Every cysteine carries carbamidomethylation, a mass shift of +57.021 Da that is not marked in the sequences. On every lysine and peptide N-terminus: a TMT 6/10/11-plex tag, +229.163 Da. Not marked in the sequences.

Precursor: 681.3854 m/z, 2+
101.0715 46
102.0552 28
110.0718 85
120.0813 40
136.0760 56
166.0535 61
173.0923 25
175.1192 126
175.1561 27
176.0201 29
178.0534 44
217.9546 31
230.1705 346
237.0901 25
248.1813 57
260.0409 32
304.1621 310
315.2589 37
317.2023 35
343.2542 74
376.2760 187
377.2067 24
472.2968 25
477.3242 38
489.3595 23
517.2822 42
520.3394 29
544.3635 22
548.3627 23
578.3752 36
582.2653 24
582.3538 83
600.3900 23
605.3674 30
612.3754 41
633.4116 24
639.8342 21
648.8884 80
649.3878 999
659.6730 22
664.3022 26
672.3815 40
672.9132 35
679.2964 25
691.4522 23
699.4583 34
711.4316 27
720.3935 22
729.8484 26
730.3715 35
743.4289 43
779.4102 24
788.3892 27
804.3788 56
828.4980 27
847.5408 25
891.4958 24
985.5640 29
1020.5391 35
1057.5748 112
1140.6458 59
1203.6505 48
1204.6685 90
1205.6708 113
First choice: M(ox)MYLTTK, probability 90%
PTMs: oxidation on M1
Mass error: +4.6 ppm
Explained intensity: 42%
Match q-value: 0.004
Protein match: MAGUK p55 subfamily member 2 (Mpp2, D3ZAA9)
Protein positions: 321-327
Protein's organism: Rattus norvegicus
Neutral mass: 1360.756 Da
Ions assigned: 376.2760 -> y1 | 477.3242 -> y2 | 578.3752 -> y3 | 691.4522 -> y4 | 985.5640 -> y6 | 377.2067 -> b1 | 720.3935 -> b4-CH4SO | 649.3878 -> precursor-CH4SO^2 | 672.3815 -> precursor-H2O^2 | 136.0760 -> immonium Y | 230.1705 -> cleaved tag

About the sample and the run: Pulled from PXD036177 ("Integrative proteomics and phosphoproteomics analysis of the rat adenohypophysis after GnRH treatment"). The sample comes from Rattus norvegicus. Conditions of this sample: material: adenohypophysis; multiplexed conditions: negative control and GnRH (gonadorelin) treated. Proteins were cut into peptides with trypsin. Peptides were fragmented with HCD and the spectra were recorded on Q Exactive HF.